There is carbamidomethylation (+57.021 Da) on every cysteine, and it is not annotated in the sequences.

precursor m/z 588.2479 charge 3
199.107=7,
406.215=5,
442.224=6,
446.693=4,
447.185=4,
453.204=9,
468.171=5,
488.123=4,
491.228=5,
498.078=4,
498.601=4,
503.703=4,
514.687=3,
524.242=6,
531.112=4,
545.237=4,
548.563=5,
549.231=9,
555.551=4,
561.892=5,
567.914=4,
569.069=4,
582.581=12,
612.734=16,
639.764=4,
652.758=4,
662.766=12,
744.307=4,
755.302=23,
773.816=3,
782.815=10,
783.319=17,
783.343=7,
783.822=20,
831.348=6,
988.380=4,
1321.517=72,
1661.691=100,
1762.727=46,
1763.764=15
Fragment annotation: 453.20: y(3) +YDR, 524.24: y(4) +A, 503.70: y(8)++, 612.73: y(10)++ +MS, 1321.52: y(11) +P, 782.82: y(14)++ +GSV, 1661.69: y(15) +P, 831.35: y(15)++, 199.11: b(2) +TP, 442.22: b(5) +GSV, 988.38: y(8)-H2O, 652.76: y(11)-NH3++, 773.82: y(14)-H2O++, 582.58: precursor-NH3+++, 1762.73: precursor, 783.32: y(14)++ isotope, 783.82: y(14)++ 2nd isotope
Likeliest peptide: TPGSVPMSDHDDAYDR (very likely)
Chemical formula: C72H107N21O29S; Calculated monoisotopic mass: 1761.7264 Da; Precursor mass error: -2.6 ppm; Bond coverage: 7 of 15; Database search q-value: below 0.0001; Protein match: Uncharacterized protein (CCNA_00098, A0A0H3C2R0); Residues: 49-64

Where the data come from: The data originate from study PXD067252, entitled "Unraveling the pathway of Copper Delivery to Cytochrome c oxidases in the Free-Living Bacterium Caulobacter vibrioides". Derived from Caulobacter vibrioides NA1000. Experimental condition: strain: NA1000; material: whole cells. Proteins were proteolysed with trypsin. Spectra were acquired on timsTOF Pro.